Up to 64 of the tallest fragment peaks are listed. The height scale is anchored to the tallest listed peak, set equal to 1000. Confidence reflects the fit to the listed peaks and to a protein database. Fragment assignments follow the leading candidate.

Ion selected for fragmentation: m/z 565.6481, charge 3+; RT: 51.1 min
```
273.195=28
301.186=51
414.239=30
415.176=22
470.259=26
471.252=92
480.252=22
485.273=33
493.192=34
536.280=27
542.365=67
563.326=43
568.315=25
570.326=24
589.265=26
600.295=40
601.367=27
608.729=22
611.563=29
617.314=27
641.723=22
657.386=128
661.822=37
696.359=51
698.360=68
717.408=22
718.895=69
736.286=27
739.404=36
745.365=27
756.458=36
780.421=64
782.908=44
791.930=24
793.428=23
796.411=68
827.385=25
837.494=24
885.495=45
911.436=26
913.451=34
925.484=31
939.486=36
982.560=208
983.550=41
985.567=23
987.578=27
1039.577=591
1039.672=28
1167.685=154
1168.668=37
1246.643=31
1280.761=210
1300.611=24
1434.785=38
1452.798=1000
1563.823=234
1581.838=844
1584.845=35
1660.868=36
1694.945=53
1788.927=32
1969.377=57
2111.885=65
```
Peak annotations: 1452.798 [y14]; 1581.838 [y15]; 1039.577 [y10]; 1563.823 [y15-H2O]; 1280.761 [y12]; 982.560 [y9]; 1167.685 [y11]; 657.386 [y6]; 542.365 [y5]; 301.186 [y3]; 696.359 [b7-NH3]; 885.495 [y8]; 782.908 [y15-NH3^2]; 1434.785 [y14-H2O]; 939.486 [b9]; 756.458 [y7]; 415.176 [b4]
Likeliest peptide: LEGDLKGPEVDIKGPK (confident, 99%)
Molecular formula: C75H127N19O25 | Theoretical neutral mass: 1693.9251 Da | Error: -1.5 ppm | Explained intensity: 69% | Bond coverage: 11 of 15 | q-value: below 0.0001 | Protein match: Neuroblast differentiation-associated protein AHNAK (AHNAK, Q09666) | Species: Homo sapiens | Measured neutral mass: 1693.922 Da | Order taken from the database: G3-D4, I12-K13, G14-K16

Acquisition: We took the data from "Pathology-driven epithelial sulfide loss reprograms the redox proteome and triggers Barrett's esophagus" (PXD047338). Source organism: Homo sapiens. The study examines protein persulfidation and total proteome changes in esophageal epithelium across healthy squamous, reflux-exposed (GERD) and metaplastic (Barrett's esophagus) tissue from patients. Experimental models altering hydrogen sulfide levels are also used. Sample details: material: esophageal biopsy. Digestion protease: trypsin. The instrument in this experiment was timsTOF Pro 2.